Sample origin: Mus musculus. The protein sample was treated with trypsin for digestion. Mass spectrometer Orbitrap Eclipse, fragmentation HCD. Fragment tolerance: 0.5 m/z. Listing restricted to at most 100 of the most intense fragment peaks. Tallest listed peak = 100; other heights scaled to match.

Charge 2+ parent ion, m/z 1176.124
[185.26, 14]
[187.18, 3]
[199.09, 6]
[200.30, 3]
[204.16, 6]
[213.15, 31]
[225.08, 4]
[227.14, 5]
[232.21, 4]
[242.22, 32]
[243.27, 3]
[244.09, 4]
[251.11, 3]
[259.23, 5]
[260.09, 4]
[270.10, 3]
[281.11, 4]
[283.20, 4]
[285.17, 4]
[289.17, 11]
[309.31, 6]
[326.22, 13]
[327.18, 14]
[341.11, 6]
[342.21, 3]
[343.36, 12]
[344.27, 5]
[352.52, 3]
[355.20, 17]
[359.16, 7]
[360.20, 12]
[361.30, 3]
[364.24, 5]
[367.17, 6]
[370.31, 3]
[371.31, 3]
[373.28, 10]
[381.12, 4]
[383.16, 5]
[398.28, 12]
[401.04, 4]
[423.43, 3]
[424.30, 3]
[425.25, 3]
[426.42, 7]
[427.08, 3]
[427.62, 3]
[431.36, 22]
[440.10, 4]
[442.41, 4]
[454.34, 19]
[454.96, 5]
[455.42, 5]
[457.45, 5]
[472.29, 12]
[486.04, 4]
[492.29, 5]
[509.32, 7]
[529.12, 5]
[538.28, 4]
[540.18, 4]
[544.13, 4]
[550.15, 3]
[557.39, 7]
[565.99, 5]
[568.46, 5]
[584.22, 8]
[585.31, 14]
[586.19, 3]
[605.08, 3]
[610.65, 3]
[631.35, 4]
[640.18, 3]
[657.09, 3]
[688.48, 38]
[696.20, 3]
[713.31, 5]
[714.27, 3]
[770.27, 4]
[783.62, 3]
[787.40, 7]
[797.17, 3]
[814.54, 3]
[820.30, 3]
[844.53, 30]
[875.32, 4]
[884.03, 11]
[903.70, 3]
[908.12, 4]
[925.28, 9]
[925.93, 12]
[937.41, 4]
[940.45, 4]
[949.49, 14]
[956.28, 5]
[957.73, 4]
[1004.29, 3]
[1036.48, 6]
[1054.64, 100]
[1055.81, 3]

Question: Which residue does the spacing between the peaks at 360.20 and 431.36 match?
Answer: With a residue mass of 71.04, alanine (A) matches the gap of 71.16.

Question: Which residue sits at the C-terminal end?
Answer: R, that is, arginine.

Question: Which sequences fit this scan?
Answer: VLLQMPTQAGEEPLGVGSIAAGGR (99%)

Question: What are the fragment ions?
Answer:
a2 185.26
b2 213.15
y2 232.21
y3 289.17
b3 326.22
y4 360.20
y4 M+1 361.30
a4 426.42
y5 431.36
b4 454.34
a5 557.39
b5 585.31
b5 M+1 586.19
y7 631.35
y8 688.48
y9 787.40
y10 844.53
y19++ 884.03
y20++ 949.49
y12 1054.64
y12 M+1 1055.81

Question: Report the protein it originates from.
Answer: Histidine--tRNA ligase, cytoplasmic (Hars1, Q61035), residues 339 to 362.

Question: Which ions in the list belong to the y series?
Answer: y2, y3, y4, y5, y7, y8, y9, y10, y12, y19 and y20.

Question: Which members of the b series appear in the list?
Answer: b2, b3, b4 and b5.